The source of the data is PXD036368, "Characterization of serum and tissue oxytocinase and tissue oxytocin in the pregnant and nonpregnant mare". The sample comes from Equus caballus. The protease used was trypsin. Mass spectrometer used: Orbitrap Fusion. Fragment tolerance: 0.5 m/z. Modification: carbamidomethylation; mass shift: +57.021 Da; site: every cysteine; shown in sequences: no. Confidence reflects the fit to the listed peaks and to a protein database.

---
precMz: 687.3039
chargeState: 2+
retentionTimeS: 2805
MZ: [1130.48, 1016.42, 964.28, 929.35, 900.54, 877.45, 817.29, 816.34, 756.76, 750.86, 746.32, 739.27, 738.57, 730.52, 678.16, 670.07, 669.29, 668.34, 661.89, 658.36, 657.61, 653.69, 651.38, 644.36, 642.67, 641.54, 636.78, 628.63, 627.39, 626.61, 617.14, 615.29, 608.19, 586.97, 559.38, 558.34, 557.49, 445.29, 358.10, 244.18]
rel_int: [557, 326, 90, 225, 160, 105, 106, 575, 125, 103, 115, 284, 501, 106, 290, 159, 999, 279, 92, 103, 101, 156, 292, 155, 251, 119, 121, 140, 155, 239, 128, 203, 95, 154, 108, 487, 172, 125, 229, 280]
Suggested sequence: FFDSFGDLSNPGA [confident]
Precursor error: -0.2 ppm | Cleavages seen: 6 of 12 | Order not shown by the fragments: F1-S4, G6-D7, P11-A13
Identified fragments: {"816.34": "b7", "1130.48": "b10", "558.34": "y6", "1016.42": "b9", "678.16": "precursor-H2O++", "244.18": "y3", "358.10": "y4", "929.35": "b8", "644.36": "b5", "445.29": "y5", "559.38": "y6 isotope", "817.29": "b7 isotope", "877.45": "y9"}